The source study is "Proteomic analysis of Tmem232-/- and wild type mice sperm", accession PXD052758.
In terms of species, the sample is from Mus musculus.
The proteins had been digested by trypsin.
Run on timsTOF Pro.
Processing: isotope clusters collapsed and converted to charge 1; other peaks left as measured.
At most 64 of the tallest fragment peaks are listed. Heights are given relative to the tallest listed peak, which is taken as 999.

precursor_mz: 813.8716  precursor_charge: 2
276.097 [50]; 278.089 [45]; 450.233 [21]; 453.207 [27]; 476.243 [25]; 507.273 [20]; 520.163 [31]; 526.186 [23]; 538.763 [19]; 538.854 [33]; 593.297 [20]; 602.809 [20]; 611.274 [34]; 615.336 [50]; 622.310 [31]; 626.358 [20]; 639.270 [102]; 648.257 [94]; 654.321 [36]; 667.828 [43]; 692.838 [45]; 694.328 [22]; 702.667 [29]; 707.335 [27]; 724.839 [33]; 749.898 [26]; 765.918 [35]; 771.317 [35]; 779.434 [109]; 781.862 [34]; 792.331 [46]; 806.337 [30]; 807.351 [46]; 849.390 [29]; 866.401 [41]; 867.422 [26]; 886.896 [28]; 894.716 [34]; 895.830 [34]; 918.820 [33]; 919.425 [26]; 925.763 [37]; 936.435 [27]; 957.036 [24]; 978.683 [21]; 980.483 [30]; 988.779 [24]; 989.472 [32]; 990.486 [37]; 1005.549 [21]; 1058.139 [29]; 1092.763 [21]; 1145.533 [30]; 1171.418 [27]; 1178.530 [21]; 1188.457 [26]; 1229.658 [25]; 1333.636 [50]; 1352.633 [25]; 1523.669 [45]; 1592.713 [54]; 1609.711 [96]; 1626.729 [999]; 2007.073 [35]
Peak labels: 276.097: y2 +PC(+57.02), 520.163: y4 +DE, 648.257: y5 +K, 526.186: b5, 639.270: b6 +I, 866.401: b8 +NI, 724.839: b13^2, 654.321: y11-H2O^2, 849.390: b8-NH3, 602.809: b11-H2O^2, 1333.636: b12-H2O, 667.828: b12-NH3^2, 611.274: a6, 1626.729: precursor
Putative peptide: EDGSHINIIKDEPC(+57.02)
ID confidence: 0.90
Lower-ranked matches: nothing close
PTMs: carbamidomethylation on C14
Elemental formula: C67H107N19O26S
Theoretical neutral mass: 1625.7355 Da
Precursor mass error: -4.2 ppm
Matched intensity: 49%
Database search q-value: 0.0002
Protein: Serine protease inhibitor Kazal-type 2 (Spink2, Q8BMY7)
Location: 73-86
Organism: Mus musculus
Measured neutral mass: 1625.729 Da
Residues whose order the peaks leave open: E1-H5, N7-I8, D11-E12